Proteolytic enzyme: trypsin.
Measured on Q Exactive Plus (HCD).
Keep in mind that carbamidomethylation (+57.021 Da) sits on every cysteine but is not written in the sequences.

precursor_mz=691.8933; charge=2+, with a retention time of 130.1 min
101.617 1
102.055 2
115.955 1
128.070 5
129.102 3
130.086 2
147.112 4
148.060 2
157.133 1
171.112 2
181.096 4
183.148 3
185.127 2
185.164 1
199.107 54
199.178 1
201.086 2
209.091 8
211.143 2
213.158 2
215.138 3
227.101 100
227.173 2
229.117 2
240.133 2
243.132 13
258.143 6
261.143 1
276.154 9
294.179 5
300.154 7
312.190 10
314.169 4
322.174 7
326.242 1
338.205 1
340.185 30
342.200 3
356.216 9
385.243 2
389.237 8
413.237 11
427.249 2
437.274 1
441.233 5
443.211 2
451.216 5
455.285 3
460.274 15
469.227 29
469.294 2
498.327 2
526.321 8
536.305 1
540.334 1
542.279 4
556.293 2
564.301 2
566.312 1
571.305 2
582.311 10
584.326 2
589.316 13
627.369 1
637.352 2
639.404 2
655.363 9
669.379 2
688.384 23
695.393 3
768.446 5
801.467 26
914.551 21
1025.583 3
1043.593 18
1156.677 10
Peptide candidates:
1) [Delta:H(2)C(2)]-EALELIVEAIEK (prob. 80%)
Neutral mass: 1381.772 Da
Marked peaks:
102.055: Imm-E
128.070: a(1)+
129.102: y(1)-H2O+
130.086: y(1)-NH3+
147.112: y(1)+
157.133: int. AL-CO
185.127: int. AL
185.164: int. IV-CO
199.107: a(2)+
199.178: int. LI-CO
201.086: int. EA
209.091: b(2)-H2O+
213.158: int. IV
215.138: int. LE-CO
227.101: b(2)+
227.173: int. LI
229.117: int. VE
243.132: int. LE
258.143: y(2)-H2O+
276.154: y(2)+
300.154: int. VEA
312.190: a(3)+
314.169: int. ALE
322.174: b(3)-H2O+
326.242: int. LIV
338.205: int. LEL-H2O
340.185: b(3)+
342.200: int. IVE
356.216: int. LEL
389.237: y(3)+
413.237: int. IVEA
441.233: a(4)+
443.211: int. EAIE
451.216: b(4)-H2O+
455.285: int. ELIV
460.274: y(4)+
469.227: b(4)+
564.301: b(5)-H2O+
571.305: y(5)-H2O+
582.311: b(5)+
589.316: y(5)+
688.384: y(6)+
695.393: b(6)+
801.467: y(7)+
914.551: y(8)+
1025.583: y(9)-H2O+
1043.593: y(9)+
1156.677: y(10)+